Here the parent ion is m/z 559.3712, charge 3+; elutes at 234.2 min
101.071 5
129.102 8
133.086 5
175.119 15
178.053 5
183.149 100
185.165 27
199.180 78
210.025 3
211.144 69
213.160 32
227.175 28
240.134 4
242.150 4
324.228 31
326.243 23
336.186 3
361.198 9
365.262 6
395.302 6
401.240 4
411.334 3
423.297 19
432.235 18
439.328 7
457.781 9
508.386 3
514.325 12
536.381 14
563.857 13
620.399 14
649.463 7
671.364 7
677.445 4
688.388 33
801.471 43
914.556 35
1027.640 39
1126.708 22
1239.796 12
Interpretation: LIPIIVLLLQKAWR (near certain, 99%)
Mods: none
Mass error: +0.3 ppm
Intensity explained: 94%
Backbone bonds with an ion: 11 of 13
From protein: Unconventional myosin-Ig (MYO1G, B0I1T2)
Residues: 709-722
Species: Homo sapiens
Precursor neutral mass: 1675.092 Da
Fragment ions:
int IP-CO: 183.149
a2: 199.180
int IP: 211.144
y6: 801.471
y8: 1027.640
y7: 914.556
y5: 688.388
int IV: 213.160
b3: 324.228
b2: 227.175
int IV-CO: 185.165
int IIV: 326.243
y9: 1126.708
int PIIV: 423.297
y3: 432.235
y1: 175.119
int PIIVL: 536.381
y10++: 620.399
y9++: 563.857
y10: 1239.796
y8++: 514.325
y7++: 457.781
y2: 361.198
int IIVL: 439.328
y5-NH3: 671.364
b6: 649.463
Q immonium: 101.071
y6++: 401.240
int LQ: 242.150
y5-NH3++: 336.186

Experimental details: In terms of species, the sample is from Homo sapiens. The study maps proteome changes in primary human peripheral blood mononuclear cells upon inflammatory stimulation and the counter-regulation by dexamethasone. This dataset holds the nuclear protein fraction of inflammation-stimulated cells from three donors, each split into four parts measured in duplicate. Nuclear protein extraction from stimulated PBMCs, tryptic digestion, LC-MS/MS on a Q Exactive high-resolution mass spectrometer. Digestion was done with trypsin. The method of fragmentation was HCD.